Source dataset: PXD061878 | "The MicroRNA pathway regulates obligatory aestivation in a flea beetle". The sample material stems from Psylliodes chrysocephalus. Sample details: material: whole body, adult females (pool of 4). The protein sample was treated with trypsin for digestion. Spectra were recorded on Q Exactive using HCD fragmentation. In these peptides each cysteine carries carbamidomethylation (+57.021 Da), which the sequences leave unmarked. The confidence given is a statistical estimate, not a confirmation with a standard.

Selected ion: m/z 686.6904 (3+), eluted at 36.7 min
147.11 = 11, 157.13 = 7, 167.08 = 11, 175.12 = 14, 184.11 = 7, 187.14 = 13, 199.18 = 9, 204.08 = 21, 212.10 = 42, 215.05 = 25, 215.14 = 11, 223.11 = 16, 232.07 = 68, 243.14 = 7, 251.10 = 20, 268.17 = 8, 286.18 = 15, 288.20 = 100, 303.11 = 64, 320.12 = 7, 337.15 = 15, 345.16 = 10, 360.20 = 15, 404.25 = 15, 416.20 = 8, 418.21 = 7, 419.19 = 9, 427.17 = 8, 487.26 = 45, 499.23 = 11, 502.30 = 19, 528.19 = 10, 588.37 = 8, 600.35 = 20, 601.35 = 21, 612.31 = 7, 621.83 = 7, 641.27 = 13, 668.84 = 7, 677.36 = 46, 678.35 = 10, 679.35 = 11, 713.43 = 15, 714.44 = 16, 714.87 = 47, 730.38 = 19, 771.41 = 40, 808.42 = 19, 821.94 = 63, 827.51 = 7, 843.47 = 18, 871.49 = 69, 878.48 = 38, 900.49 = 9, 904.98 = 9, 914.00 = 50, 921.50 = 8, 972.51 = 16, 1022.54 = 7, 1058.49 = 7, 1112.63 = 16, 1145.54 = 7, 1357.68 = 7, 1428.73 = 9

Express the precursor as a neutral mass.
2057.049 Da, from (m/z − 1.00728) × 3.

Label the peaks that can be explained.
- y1, 147.11
- int(LT-CO), 187.14
- a2, 204.08
- int(LT), 215.14
- b2, 232.07
- int(NK), 243.14
- y6-NH3++, 286.18
- b3, 303.11
- int(CAL), 345.16
- y4, 404.25
- b4, 416.20
- b5-H2O, 499.23
- y6, 588.37
- y12++, 621.83
- y13++, 679.35
- y14++, 714.87
- y15++, 771.41
- y16++, 821.94
- y9, 871.49
- y17++, 878.48
- y18++, 914.00
- y13, 1357.68
- y14, 1428.73

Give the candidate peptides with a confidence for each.
ACALTIADENKPGEAIGSIK
Reliability: near certain, 99%
Runners-up: -

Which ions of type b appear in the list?
b2, b3 and b4.

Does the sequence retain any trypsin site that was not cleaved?
No missed cleavages.

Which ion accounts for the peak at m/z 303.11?
Peak at m/z 303.11, assigned b3: the first 3 residues (ACA), charge 1+.